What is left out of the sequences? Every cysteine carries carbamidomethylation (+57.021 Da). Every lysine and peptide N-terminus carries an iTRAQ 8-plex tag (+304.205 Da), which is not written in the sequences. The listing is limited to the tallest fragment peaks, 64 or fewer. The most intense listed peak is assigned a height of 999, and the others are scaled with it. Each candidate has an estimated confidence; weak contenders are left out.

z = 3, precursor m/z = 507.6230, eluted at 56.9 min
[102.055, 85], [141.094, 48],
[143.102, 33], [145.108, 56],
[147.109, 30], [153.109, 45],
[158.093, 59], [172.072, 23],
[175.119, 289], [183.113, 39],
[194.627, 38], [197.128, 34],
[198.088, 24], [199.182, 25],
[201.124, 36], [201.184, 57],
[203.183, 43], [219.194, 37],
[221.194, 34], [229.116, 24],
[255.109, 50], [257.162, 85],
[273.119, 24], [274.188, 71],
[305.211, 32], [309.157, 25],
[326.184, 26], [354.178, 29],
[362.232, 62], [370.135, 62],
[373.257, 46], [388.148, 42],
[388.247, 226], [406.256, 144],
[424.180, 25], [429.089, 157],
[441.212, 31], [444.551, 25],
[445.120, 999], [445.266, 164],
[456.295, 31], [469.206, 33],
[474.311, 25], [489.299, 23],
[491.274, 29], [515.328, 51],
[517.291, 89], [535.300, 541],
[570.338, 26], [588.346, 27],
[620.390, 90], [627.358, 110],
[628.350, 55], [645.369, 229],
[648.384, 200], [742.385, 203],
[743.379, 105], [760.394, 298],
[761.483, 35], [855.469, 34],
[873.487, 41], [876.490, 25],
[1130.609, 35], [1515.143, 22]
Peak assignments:
- 535.30: b2
- 760.39: y7
- 175.12: y1
- 645.37: y6
- 742.39: y7-H2O
- 648.38: b3
- 406.26: b1
- 627.36: y6-H2O
- 743.38: y7-NH3
- 620.39: a3
- 517.29: b2-H2O
- 257.16: y2-NH3
- 102.06: imm E
- 274.19: y2
- 158.09: y1-NH3
- 628.35: y6-NH3
- 255.11: internal-GNT-H2O
- 373.26: y3
- 388.15: internal-DGNT
- 873.49: y8
- 183.11: internal-TV-H2O
- 201.12: internal-TV
- 761.48: b4
- 1130.61: b8-H2O
- 855.47: y8-H2O
- 305.21: whole tag
- 456.30: y4-H2O
- 588.35: y5
- 570.34: y5-H2O
- 876.49: b5
- 474.31: y4
- 273.12: internal-GNT
- 229.12: internal-ID
- 172.07: internal-GN
Best hit: TELIDGNTVVR
Confidence in the match: confident
Elemental formula: C58[13C]7H113N18[15N]O22
Error: -2.7 ppm
Bonds covered: 10 of 10
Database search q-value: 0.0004
Source protein: Epithelial splicing regulatory protein 1 (Esrp1, B2RYD2)
Position in protein: 218-228
Observed mass: 1519.847 Da

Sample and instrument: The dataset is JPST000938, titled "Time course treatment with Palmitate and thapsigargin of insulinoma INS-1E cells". The sample is from Rattus rattus. Sample details: material: INS-1E insulinoma cells; strain: INS-1E. Proteins were cut into peptides with trypsin. Fragment spectra were generated by HCD and measured on LTQ Orbitrap Velos.